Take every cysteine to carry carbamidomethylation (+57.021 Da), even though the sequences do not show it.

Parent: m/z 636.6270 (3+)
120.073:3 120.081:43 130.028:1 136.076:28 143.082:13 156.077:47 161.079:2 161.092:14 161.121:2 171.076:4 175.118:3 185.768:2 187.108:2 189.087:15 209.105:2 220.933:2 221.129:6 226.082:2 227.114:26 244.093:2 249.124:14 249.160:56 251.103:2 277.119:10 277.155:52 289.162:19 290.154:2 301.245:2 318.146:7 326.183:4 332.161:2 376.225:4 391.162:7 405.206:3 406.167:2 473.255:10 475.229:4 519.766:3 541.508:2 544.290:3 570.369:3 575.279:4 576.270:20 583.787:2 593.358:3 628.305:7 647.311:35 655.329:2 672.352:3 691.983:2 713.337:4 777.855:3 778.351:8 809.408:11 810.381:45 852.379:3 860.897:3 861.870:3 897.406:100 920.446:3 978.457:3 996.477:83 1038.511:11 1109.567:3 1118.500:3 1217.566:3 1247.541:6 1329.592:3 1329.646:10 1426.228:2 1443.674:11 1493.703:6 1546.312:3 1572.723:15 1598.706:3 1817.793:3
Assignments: 156.08 = y1 +H, 227.11 = y2 +A, 326.18 = y3 +V, 473.26 = y4 +F, 544.29 = y5 +A, 672.35 = y6 +Q, 809.41 = y7 +H, 405.21 = y7++, 1038.51 = y9 +TQ, 519.77 = y9++, 583.79 = y10++ +Q, 1329.65 = y11 +Y, 1443.67 = y12 +N, 1572.72 = y13 +E, 189.09 = b2 +ST, 209.11 = y2-H2O, 655.33 = y6-NH3, 920.45 = y8-NH3, 575.28 = y10-NH3++, 713.34 = y12-H2O++, 777.86 = y13-H2O++, 778.35 = y13-NH3++, 171.08 = b2-H2O, 318.15 = b3-H2O, 161.09 = a2, 391.16 = FEN internal, 120.08 = imm(F), 136.08 = imm(Y)
Putative IDs: {"STFENYQTQHQAFVAH": "very strong, 99%"}
Formula: C85H118N24O27; Theoretical neutral mass: 1906.8598 Da; Cleavages seen: 13 of 15; Precursor neutral mass: 1906.859 Da; Peptide ends: one end was not made by the enzyme

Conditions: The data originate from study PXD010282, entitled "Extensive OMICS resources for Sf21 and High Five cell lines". The study covers Spodoptera frugiperda and Trichoplusia ni. The sample: strain: High Five; material: cells; extract: tryptic peptides, high pH reversed-phase prefractionated; method: MaxQuant Andromeda peak list, HCD FTMS. Proteins were subjected to digestion with trypsin. Processing: isotope clusters collapsed and converted to charge 1; other peaks left as measured.